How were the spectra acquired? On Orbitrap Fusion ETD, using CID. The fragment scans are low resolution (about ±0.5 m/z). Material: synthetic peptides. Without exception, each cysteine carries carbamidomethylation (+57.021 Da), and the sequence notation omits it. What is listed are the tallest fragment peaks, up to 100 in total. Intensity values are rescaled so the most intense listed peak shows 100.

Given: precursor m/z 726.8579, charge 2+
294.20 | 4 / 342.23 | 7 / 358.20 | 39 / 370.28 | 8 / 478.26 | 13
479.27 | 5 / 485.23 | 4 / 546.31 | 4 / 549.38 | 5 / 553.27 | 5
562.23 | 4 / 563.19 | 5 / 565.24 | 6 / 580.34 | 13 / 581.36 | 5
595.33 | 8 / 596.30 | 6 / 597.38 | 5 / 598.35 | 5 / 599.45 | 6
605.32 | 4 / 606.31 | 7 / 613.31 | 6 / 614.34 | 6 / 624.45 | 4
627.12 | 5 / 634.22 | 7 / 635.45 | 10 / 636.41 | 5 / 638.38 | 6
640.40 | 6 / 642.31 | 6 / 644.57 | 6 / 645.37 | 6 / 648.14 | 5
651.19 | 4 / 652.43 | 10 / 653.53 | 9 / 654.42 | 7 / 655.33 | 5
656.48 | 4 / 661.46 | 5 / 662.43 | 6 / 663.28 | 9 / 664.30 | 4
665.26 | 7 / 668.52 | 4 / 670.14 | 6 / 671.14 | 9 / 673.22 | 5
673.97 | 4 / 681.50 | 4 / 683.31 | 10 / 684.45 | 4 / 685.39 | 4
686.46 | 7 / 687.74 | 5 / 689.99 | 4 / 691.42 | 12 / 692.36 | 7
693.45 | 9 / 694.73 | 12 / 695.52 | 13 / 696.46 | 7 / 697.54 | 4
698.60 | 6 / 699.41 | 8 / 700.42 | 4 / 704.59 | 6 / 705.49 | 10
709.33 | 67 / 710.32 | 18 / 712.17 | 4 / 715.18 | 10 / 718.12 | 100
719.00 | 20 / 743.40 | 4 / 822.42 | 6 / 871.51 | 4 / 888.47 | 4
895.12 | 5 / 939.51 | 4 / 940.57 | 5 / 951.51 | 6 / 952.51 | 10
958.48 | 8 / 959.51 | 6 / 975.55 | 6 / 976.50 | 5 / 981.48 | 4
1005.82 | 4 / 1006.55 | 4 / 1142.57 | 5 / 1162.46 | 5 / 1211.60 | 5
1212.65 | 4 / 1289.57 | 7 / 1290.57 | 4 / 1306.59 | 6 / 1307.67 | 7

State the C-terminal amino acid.
Q, glutamine.

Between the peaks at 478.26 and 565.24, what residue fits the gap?
The gap comes to 86.98. The residue that fits is serine (S), residue mass 87.03.

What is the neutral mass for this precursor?
With 1.00728 as the proton mass, (m/z − 1.00728) × 2 = 1451.701 Da.

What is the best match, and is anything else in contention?
QILM(ox)EEKSPSFQ
ID confidence: firm

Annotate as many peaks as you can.
294.20 (y2), 478.26 (y4), 479.27 (y4 isotope), 485.23 (b4-NH3), 565.24 (y5), 580.34 (b10++), 613.31 (b5-H2O), 663.28 (y11++), 693.45 (y6), 718.12 (prec-H2O++), 743.40 (b6-NH3), 822.42 (y7), 871.51 (b7-NH3), 888.47 (b7), 951.51 (y8), 958.48 (b8-NH3), 959.51 (b8-NH3 isotope), 975.55 (b8), 976.50 (b8 isotope), 1142.57 (b10-NH3), 1211.60 (y10), 1212.65 (y10 isotope), 1289.57 (b11-NH3), 1290.57 (b11-NH3 isotope)

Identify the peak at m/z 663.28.
Peak m/z 663.28 -> y11++: the last 11 residues (ILMEEKSPSFQ), charge 2+.

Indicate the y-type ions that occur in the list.
y2, y4, y5, y6, y7, y8, y10 and y11.

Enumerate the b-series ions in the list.
b7, b8 and b10.

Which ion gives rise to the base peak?
The ion at m/z 718.12 is prec-H2O++, corresponding to the whole peptide after loss of water.